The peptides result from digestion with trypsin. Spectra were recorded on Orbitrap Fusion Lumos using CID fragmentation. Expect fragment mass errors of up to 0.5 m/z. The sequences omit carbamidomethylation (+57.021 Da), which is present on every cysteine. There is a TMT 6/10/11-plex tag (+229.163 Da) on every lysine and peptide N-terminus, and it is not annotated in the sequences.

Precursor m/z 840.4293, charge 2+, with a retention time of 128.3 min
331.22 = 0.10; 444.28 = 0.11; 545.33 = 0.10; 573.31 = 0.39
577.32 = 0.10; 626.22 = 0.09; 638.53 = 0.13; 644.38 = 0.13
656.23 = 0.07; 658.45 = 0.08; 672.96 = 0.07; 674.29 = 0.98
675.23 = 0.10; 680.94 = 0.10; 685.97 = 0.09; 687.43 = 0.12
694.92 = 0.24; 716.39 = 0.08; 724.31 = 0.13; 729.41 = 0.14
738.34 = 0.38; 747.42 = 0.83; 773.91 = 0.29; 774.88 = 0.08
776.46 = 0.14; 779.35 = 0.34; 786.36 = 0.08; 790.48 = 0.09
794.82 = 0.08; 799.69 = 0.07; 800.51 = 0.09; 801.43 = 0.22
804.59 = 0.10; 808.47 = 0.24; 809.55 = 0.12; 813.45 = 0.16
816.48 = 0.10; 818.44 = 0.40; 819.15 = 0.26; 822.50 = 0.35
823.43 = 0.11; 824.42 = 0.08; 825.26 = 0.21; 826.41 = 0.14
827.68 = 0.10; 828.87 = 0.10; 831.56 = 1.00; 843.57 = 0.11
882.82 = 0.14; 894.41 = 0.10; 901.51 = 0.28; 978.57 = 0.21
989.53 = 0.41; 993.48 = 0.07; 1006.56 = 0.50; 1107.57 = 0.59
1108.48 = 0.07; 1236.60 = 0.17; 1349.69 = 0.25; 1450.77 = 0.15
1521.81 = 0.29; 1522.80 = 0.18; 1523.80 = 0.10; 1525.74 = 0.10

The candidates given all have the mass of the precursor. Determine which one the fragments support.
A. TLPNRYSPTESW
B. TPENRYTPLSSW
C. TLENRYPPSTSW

C
Matched b and y fragment ions: 7 for A, 6 for B and 15 for C.

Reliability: 99%
Fragment ions: 331.22 is b(1), 444.28 is b(2), 545.33 is a(3), 573.31 is b(3), 577.32 is y(5), 644.38 is b(9)^2, 656.23 is y(6)-18, 674.29 is y(6), 675.23 is y(6)+i, 687.43 is b(4), 694.92 is b(10)^2, 738.34 is b(11)^2, 831.56 is precursor-18^2, 843.57 is b(5), 978.57 is a(6), 989.53 is b(6)-17, 993.48 is y(8), 1006.56 is b(6), 1107.57 is y(9), 1108.48 is y(9)+i, 1236.60 is y(10), 1349.69 is y(11)